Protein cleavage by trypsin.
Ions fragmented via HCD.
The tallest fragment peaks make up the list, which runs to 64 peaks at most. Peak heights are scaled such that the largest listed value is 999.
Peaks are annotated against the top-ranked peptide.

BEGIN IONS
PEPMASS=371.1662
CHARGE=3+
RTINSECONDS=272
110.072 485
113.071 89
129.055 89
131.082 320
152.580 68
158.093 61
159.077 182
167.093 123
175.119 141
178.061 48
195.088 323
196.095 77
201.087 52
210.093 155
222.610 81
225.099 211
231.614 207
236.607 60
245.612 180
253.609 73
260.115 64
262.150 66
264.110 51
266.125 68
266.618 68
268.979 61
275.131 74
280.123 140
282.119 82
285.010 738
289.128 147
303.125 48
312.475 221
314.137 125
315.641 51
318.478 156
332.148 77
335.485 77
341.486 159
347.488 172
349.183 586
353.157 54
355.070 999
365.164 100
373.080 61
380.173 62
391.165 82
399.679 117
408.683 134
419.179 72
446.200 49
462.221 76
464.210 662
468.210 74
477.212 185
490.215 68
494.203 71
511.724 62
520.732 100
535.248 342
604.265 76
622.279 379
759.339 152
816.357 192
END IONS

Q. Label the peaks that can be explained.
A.
| m/z | ion |
|---|---|
| 110.072 | immonium H |
| 131.082 | a2 |
| 158.093 | y1-17 |
| 159.077 | b2 |
| 167.093 | internal HG-28 |
| 175.119 | y1 |
| 195.088 | internal HG |
| 225.099 | internal SH |
| 236.607 | b5-18(2+) |
| 245.612 | b5(2+) |
| 262.150 | y2 |
| 264.110 | internal SHG-18 |
| 280.123 | b6-18(2+) |
| 282.119 | internal SHG |
| 289.128 | b6(2+) |
| 315.641 | b7-18(2+) |
| 318.478 | y9(3+) |
| 332.148 | internal HGH |
| 347.488 | y10(3+) |
| 349.183 | y3 |
| 353.157 | b4 |
| 365.164 | prec-18(3+) |
| 380.173 | y7(2+) |
| 399.679 | y8-18(2+) |
| 408.683 | y8(2+) |
| 419.179 | internal SHGH |
| 446.200 | y4-18 |
| 462.221 | a5 |
| 464.210 | y4 |
| 468.210 | y9-18(2+) |
| 477.212 | y9(2+) |
| 490.215 | b5 |
| 511.724 | y10-18(2+) |
| 520.732 | y10(2+) |
| 535.248 | y5 |
| 604.265 | y6-18 |
| 622.279 | y6 |
| 759.339 | y7 |
| 816.357 | y8 |

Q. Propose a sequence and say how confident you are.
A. ASHGHSADSSR [very likely]